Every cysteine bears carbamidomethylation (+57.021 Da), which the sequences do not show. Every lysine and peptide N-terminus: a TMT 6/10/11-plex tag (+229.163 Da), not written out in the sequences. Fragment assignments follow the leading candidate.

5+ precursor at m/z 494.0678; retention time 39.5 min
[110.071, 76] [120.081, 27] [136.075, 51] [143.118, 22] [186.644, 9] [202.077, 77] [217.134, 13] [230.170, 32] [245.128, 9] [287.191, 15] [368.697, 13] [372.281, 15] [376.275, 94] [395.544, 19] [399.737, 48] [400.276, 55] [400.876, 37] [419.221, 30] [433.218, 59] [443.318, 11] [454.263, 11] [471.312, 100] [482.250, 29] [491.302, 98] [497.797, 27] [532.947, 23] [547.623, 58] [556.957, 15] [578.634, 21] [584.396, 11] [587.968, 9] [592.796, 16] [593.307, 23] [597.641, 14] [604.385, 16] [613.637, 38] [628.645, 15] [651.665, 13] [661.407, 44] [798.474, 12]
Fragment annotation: 110.071 [immonium H] | 120.081 [immonium F] | 136.075 [immonium Y] | 217.134 [internal PF-CO] | 230.170 [whole tag] | 245.128 [internal PF] | 287.191 [b1] | 372.281 [a2] | 376.275 [y1] | 399.737 [y5++] | 400.276 [b2] | 443.318 [a3] | 471.312 [b3] | 491.302 [y2] | 497.797 [y7++] | 584.396 [b4] | 604.385 [y3] | 661.407 [y4] | 798.474 [y5]
Putative IDs:
1. GIAINEVYTPFPVHGLDK with a calcium ion in place of two protons (+37.947 Da); the site is not settled [good, 90%]
Source protein: DUF3341 domain-containing protein (EG352_15720, A0A1Z3W6S6) | Protein positions: 28-45 | Observed mass: 2465.303 Da

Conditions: The sample was sourced from Chryseobacterium sp. P567. Proteolytic enzyme: trypsin. Instrument: Orbitrap Exploris 480 (fragmentation by HCD).